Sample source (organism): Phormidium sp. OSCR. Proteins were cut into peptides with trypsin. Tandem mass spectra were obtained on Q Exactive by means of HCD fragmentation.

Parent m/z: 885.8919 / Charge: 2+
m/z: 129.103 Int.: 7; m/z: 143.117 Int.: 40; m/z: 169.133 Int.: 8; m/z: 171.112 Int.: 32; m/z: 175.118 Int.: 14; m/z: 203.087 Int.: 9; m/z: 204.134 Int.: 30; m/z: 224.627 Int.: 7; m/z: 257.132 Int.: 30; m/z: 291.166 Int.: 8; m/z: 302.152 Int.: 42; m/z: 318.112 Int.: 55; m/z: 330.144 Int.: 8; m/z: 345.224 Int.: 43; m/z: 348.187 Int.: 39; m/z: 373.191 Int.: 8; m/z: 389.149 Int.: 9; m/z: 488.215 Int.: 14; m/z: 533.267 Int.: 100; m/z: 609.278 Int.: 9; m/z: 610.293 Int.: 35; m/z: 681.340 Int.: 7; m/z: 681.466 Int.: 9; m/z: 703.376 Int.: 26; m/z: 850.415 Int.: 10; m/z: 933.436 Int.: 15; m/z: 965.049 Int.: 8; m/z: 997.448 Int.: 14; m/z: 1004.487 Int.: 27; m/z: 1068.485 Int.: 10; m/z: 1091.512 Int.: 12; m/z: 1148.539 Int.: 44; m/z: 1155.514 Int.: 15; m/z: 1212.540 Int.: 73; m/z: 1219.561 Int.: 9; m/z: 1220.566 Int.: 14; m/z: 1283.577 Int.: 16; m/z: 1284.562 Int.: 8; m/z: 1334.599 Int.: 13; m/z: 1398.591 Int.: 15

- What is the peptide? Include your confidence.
  AVMADAGSAM(+15.99)M(+15.99)GIGQGSGK - confident

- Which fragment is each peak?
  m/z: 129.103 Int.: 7 [y1-H2O]; m/z: 143.117 Int.: 40 [a2]; m/z: 169.133 Int.: 8 [?]; m/z: 171.112 Int.: 32 [b2]; m/z: 175.118 Int.: 14 [?]; m/z: 203.087 Int.: 9 [int. MA]; m/z: 204.134 Int.: 30 [y2]; m/z: 224.627 Int.: 7 [?]; m/z: 257.132 Int.: 30 [?]; m/z: 291.166 Int.: 8 [y3]; m/z: 302.152 Int.: 42 [b3]; m/z: 318.112 Int.: 55 [int. MAD]; m/z: 330.144 Int.: 8 [?]; m/z: 345.224 Int.: 43 [?]; m/z: 348.187 Int.: 39 [y4]; m/z: 373.191 Int.: 8 [b4]; m/z: 389.149 Int.: 9 [int. MADA]; m/z: 488.215 Int.: 14 [b5]; m/z: 533.267 Int.: 100 [y6]; m/z: 609.278 Int.: 9 [?]; m/z: 610.293 Int.: 35 [?]; m/z: 681.340 Int.: 7 [?]; m/z: 681.466 Int.: 9 [?]; m/z: 703.376 Int.: 26 [y8]; m/z: 850.415 Int.: 10 [y9]; m/z: 933.436 Int.: 15 [?]; m/z: 965.049 Int.: 8 [?]; m/z: 997.448 Int.: 14 [y10]; m/z: 1004.487 Int.: 27 [y11-CH4SO]; m/z: 1068.485 Int.: 10 [y11]; m/z: 1091.512 Int.: 12 [y12-CH4SO]; m/z: 1148.539 Int.: 44 [y13-CH4SO]; m/z: 1155.514 Int.: 15 [y12]; m/z: 1212.540 Int.: 73 [y13]; m/z: 1219.561 Int.: 9 [?]; m/z: 1220.566 Int.: 14 [?]; m/z: 1283.577 Int.: 16 [y14]; m/z: 1284.562 Int.: 8 [?]; m/z: 1334.599 Int.: 13 [y15-CH4SO]; m/z: 1398.591 Int.: 15 [y15]